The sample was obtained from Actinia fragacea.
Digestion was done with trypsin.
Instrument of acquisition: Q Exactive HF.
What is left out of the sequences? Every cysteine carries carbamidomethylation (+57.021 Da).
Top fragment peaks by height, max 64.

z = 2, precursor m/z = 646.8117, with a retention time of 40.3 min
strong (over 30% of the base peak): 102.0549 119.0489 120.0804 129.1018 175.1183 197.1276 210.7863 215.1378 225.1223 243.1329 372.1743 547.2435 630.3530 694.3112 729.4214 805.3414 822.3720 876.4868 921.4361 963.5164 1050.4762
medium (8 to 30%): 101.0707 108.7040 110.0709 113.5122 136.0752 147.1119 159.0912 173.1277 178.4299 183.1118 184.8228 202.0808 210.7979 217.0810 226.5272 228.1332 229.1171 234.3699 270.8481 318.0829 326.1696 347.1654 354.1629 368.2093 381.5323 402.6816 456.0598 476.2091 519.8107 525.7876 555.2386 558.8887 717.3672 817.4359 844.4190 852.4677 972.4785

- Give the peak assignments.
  {"y1": 175.1183, "y3": 347.1654, "y4": 476.2091, "y5": 547.2435, "y6": 694.3112, "y7": 822.3720, "y8": 921.4361, "y9": 1050.4762, "b2": 243.1329, "b3": 372.1743, "y7-NH3": 805.3414, "y7-H2O^2+": 402.6816, "b2-H2O": 225.1223, "b3-H2O": 354.1629, "a1": 102.0549, "a2": 215.1378, "internal-VQ": 228.1332, "internal-EV": 229.1171, "immonium Q": 101.0707, "immonium F": 120.0804}

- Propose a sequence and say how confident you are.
  ELEVQFAEGDR (0.99)

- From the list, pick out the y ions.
  y1, y3, y4, y5, y6, y7, y8 and y9.

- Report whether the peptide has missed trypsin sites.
  No, none.

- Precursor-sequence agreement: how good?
  The calculated m/z equals 646.8095; accordingly, the error equals +3.4 ppm.

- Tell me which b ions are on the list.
  b2 and b3.